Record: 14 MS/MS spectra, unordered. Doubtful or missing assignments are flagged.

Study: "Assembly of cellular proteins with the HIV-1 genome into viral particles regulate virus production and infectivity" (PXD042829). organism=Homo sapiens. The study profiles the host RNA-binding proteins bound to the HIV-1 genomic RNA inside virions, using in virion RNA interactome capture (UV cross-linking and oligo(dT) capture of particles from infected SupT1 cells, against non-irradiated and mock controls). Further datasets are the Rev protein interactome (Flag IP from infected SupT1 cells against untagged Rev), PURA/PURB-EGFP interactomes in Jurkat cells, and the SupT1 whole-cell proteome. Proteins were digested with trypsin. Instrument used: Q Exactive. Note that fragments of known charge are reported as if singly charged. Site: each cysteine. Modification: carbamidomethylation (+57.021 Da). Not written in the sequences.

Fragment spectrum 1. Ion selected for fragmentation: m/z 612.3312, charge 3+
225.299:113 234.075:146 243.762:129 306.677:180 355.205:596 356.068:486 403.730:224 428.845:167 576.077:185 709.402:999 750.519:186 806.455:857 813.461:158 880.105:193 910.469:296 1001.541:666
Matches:
1) LRELAGNSSTPPPVSPGR: weak, 60%
2) none of these: weak, 40%
Peak assignments: 306.677 [y6^2+]; 355.205 [y7^2+]; 403.730 [y8^2+]; 709.402 [y7]; 806.455 [y8]; 910.469 [b9-H2O]

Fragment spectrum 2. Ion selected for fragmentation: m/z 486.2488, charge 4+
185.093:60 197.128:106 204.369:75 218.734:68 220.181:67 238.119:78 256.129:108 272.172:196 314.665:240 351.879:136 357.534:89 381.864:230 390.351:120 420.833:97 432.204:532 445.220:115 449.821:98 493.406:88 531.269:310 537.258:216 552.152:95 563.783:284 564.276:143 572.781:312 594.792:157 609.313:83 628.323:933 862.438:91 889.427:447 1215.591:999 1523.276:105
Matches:
1) GPQPDRTHPSAAVPVCPR: strong, 90%
Calculated mass: 1940.9639 Da
Order not fixed by the main ion series: G1-H8, P9-S10, P17-R18
Peak assignments: 185.093 [int. PS]; 197.128 [int. VP]; 238.119 [int. PSA-H2O]; 256.129 [int. PSA]; 272.172 [y2]; 314.665 [y5^2+]; 432.204 [y3]; 445.220 [b8^2+]; 531.269 [y4]; 537.258 [b10^2+]; 563.783 [b11-H2O^2+]; 564.276 [b11-NH3^2+]; 572.781 [b11^2+]; 628.323 [y5]; 889.427 [b8]; 1215.591 [b12]

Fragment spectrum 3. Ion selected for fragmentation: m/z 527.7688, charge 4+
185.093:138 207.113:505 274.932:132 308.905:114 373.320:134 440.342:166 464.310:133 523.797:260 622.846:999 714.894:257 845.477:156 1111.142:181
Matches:
1) SFSSSPSPSPTPSPHRPSIR: weak, 60%
2) none of these: weak, 40%
Peak assignments: 185.093 [int. SP]; 207.113 [a2]; 523.797 [y9^2+]; 622.846 [y11^2+]; 714.894 [y13^2+]; 845.477 [y7-NH3]

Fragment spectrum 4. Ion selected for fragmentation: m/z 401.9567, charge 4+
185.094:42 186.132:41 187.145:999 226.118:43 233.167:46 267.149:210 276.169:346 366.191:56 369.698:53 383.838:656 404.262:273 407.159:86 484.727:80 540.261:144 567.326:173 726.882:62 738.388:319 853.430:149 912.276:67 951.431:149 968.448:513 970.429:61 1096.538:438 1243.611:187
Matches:
1) TIFFKDDGNYKTR: very strong, 99%
Calculated mass: 1603.7995 Da
Order not fixed by the main ion series: T1-F3, G8-N9, T12-R13
Peak assignments: 187.145 [a2]; 276.169 [y2]; 366.191 [y9^3+]; 369.698 [y6^2+]; 404.262 [y3]; 484.727 [y8^2+]; 540.261 [y9-NH3^2+]; 567.326 [y4]; 738.388 [y6]; 853.430 [y7]; 951.431 [y8-NH3]; 968.448 [y8]; 1096.538 [y9]; 1243.611 [y10]

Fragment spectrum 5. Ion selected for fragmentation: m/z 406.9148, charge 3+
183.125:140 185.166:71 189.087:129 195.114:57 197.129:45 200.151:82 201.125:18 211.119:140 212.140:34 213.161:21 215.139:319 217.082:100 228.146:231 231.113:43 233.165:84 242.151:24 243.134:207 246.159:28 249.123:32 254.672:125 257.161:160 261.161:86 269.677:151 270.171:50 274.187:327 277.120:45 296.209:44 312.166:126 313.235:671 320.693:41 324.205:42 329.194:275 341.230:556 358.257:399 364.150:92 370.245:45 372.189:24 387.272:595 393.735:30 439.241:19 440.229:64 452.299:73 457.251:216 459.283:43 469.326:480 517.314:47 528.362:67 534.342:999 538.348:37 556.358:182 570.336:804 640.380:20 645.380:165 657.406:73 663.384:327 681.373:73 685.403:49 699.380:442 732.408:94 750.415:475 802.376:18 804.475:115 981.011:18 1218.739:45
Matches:
1) RALKSEFLVR: very strong, 99%
Calculated mass: 1217.7244 Da
Order not fixed by the main ion series: R1-A2, V9-R10
Peak assignments: 185.166 [int. LV-CO]; 189.087 [int. SE-CO]; 200.151 [a2]; 211.119 [b2-NH3]; 213.161 [int. LV]; 217.082 [int. SE]; 228.146 [b2]; 233.165 [int. FL-CO]; 249.123 [int. EF-CO]; 257.161 [y2-NH3]; 261.161 [int. FL]; 269.677 [b5-H2O^2+]; 270.171 [b5-NH3^2+]; 274.187 [y2]; 277.120 [int. EF]; 313.235 [a3]; 324.205 [b3-NH3]; 341.230 [b3]; 364.150 [int. SEF]; 370.245 [y3-NH3]; 387.272 [y3]; 452.299 [b4-NH3]; 469.326 [b4]; 517.314 [y4-NH3]; 528.362 [a5]; 534.342 [y4]; 538.348 [b5-H2O]; 556.358 [b5]; 645.380 [y5-H2O]; 657.406 [a6]; 663.384 [y5]; 685.403 [b6]; 732.408 [y6-H2O]; 750.415 [y6]; 1218.739 [prec]

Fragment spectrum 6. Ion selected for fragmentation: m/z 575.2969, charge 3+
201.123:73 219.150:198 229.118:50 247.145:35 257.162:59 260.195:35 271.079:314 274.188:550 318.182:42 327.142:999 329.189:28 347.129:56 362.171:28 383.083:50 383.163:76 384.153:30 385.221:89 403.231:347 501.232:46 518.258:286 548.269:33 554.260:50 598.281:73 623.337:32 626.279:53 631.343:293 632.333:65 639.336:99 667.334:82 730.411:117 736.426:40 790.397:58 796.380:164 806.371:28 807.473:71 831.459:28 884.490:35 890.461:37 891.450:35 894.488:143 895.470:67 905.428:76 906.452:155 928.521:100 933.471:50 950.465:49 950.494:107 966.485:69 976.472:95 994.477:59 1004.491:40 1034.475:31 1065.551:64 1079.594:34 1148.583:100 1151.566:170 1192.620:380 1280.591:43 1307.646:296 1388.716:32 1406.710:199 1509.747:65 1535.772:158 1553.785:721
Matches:
1) FVANGIESSIRM(ox)EVR: strong, 90%
Calculated mass: 1722.8723 Da
Order not fixed by the main ion series: F1-V2, N4-M12, V14-R15
Peak assignments: 219.150 [a2]; 247.145 [b2]; 257.162 [y2-NH3]; 274.188 [y2]; 318.182 [b3]; 385.221 [y3-H2O]; 403.231 [y3]; 1406.710 [y12]

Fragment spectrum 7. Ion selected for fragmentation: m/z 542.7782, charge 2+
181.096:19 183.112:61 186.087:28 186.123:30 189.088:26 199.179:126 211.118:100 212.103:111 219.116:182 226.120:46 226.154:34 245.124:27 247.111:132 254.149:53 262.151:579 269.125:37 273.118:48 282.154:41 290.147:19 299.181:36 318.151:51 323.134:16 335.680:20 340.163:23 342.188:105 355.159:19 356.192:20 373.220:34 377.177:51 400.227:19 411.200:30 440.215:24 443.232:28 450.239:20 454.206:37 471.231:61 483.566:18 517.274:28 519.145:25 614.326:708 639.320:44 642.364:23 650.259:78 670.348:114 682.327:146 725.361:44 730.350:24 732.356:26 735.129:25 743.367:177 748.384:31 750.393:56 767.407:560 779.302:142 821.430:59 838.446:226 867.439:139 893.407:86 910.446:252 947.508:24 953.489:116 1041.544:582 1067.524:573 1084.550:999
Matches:
1) M(ox)VAPPAEPTR: very strong, 98%
Calculated mass: 1083.5383 Da
Order not fixed by the main ion series: M1-V2, P5-E7, P8-T9
Peak assignments: 183.112 [b2-CH4SO]; 219.116 [a2]; 247.111 [b2]; 254.149 [b3-CH4SO]; 318.151 [b3]; 335.680 [y6^2+]; 356.192 [y3-NH3]; 373.220 [y3]; 670.348 [y6]; 750.393 [y7-NH3]; 767.407 [y7]; 821.430 [y8-NH3]; 838.446 [y8]; 910.446 [b9]; 1084.550 [prec]

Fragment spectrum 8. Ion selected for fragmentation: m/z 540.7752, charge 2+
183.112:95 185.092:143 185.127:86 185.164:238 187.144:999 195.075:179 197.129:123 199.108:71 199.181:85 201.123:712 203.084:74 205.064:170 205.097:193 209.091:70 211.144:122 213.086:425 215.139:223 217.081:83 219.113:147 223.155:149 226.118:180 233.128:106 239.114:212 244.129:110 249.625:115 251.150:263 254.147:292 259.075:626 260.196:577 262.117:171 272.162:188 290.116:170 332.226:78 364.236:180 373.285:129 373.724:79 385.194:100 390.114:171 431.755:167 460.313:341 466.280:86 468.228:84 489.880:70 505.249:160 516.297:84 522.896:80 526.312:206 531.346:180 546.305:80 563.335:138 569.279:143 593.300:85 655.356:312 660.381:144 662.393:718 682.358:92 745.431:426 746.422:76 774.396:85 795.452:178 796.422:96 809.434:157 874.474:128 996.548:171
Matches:
1) AAEM(ox)MASLLK: very strong, 98%
Calculated mass: 1079.5355 Da
Order not fixed by the main ion series: A2-E3, L9-K10
Peak assignments: 244.129 [a3]; 260.196 [y2]; 373.285 [y3]; 460.313 [y4]; 505.249 [y9^2+]; 531.346 [y5]; 662.393 [y6]; 745.431 [y7-CH4SO]; 809.434 [y7]; 874.474 [y8-CH4SO]

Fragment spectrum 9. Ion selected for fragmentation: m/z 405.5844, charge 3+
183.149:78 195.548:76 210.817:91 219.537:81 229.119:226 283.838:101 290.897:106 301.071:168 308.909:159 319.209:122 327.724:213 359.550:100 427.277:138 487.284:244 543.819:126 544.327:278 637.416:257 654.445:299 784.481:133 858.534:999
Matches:
1) KLDGFPLLRR: strong, 90%
Calculated mass: 1213.7295 Da
Order not fixed by the main ion series: G4-F5, P6-R10
Peak assignments: 229.119 [int. LD]; 319.209 [y5-NH3^2+]; 327.724 [y5^2+]; 427.277 [y3-NH3]; 487.284 [y8^2+]; 543.819 [y9^2+]; 637.416 [y5-NH3]; 654.445 [y5]; 784.481 [y6-NH3]; 858.534 [y7]

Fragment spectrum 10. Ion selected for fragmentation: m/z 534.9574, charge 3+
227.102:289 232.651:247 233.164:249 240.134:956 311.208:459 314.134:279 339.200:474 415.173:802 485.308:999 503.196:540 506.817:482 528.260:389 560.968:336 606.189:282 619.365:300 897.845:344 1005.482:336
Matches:
1) YNHLVYSQIPAAVK: strong, 90%
Calculated mass: 1601.8566 Da
Order not fixed by the main ion series: Y1-H3, V5-Q8, P10-K14
Peak assignments: 240.134 [int. PAA]; 339.200 [int. QIP]; 415.173 [b3]; 485.308 [y5]; 528.260 [b4]; 1005.482 [b8]

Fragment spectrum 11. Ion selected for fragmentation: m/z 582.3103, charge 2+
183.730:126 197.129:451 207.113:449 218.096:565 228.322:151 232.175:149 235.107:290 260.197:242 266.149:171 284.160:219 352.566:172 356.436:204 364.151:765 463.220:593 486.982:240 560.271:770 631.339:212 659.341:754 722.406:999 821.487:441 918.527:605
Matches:
1) NMPVSFEVIK: strong, 90%
Calculated mass: 1162.6056 Da
Order not fixed by the main ion series: N1-M2, S5-V8, I9-K10
Peak assignments: 218.096 [a2]; 260.197 [y2]; 266.149 [int. PVS-H2O]; 284.160 [int. PVS]; 364.151 [int. SFE]; 463.220 [int. VSFE]; 560.271 [int. PVSFE]; 659.341 [int. PVSFEV]; 722.406 [y6]; 821.487 [y7]; 918.527 [y8]

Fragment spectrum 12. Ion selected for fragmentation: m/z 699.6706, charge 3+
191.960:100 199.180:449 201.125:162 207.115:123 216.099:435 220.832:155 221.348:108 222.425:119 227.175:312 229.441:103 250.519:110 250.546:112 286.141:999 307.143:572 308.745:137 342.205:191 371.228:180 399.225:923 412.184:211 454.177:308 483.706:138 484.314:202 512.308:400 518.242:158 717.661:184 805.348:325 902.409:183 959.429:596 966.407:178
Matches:
1) LGDLLISQFSGPSAEQM(ox)CK: strong, 90%
Calculated mass: 2095.9918 Da
Order not fixed by the main ion series: L1-D3, I6-G11, P12-Q16, C18-K19
Peak assignments: 199.180 [int. LL-CO]; 201.125 [int. IS]; 216.099 [int. SQ]; 227.175 [int. LL]; 286.141 [b3]; 307.143 [y2]; 342.205 [int. DLL]; 371.228 [a4]; 399.225 [b4]; 454.177 [y3]; 483.706 [y8^2+]; 484.314 [a5]; 512.308 [b5]; 518.242 [y4-CH4SO]; 805.348 [y7-CH4SO]; 902.409 [y8-CH4SO]; 959.429 [y9-CH4SO]; 966.407 [y8]

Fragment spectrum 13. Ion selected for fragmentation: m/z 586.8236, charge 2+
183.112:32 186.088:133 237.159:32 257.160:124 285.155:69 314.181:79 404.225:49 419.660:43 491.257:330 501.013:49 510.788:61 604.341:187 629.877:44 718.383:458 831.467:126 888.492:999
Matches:
1) AGGVGLNLSAASR: very strong, 99%
Calculated mass: 1171.6309 Da
Order not fixed by the main ion series: A1-G3, A10-R13
Peak assignments: 186.088 [b3]; 257.160 [a4]; 285.155 [b4]; 404.225 [y4]; 491.257 [y5]; 604.341 [y6]; 718.383 [y7]; 831.467 [y8]; 888.492 [y9]

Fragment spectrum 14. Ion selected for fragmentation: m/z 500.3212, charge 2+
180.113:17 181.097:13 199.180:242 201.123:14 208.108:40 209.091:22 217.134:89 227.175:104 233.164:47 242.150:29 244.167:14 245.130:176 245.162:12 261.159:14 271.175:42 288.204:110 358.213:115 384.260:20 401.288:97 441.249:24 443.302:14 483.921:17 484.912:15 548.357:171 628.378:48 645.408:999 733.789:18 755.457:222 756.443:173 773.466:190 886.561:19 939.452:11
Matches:
1) LLQPFLLR: very strong, 99%
Calculated mass: 998.6277 Da
Order not fixed by the main ion series: L7-R8
Peak assignments: 199.180 [a2]; 217.134 [int. PF-CO]; 227.175 [b2]; 233.164 [int. FL-CO]; 242.150 [int. LQ]; 245.130 [int. PF]; 261.159 [int. FL]; 271.175 [y2-NH3]; 288.204 [y2]; 358.213 [int. PFL]; 384.260 [y3-NH3]; 401.288 [y3]; 548.357 [y4]; 628.378 [y5-NH3]; 645.408 [y5]; 756.443 [y6-NH3]; 773.466 [y6]; 886.561 [y7]